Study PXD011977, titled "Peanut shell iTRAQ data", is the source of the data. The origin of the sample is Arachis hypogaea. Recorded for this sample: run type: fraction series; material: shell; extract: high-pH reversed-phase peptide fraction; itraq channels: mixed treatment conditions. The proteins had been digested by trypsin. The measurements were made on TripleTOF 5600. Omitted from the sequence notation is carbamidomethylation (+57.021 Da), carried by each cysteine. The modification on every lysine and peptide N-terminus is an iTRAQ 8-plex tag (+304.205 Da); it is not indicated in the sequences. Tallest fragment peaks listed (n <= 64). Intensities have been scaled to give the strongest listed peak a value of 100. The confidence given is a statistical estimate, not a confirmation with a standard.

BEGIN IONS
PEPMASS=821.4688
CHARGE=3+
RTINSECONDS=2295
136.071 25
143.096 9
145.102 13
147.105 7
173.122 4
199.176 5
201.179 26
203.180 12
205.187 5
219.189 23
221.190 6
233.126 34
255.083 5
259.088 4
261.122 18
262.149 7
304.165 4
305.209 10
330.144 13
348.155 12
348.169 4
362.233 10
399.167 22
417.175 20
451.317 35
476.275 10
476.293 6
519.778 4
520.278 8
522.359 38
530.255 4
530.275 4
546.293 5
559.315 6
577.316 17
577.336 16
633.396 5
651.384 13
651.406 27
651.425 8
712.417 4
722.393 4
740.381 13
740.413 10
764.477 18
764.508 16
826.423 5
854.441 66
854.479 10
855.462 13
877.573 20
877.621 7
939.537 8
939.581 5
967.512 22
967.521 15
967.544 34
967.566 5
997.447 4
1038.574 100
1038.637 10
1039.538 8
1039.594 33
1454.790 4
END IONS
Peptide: GNTYNIAPYSSILLEAK
Posterior probability: 99%
Molecular formula: C98[13C]14H180N26[15N]2O33; Calculated monoisotopic mass: 2461.3678 Da; Error: +6.8 ppm; Intensity explained: 33%; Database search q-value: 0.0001
Fragment matches: 330.14 -> int. PYS-H2O, 348.16 -> int. PYS, 362.23 -> b1+, 451.32 -> y1+, 476.28 -> b2+, 522.36 -> y2+, 559.32 -> b3-H2O+, 577.32 -> b3+, 633.40 -> y3-H2O+, 651.41 -> y3+, 740.38 -> b4+, 764.48 -> y4+, 854.44 -> b5+, 877.57 -> y5+, 967.51 -> b6+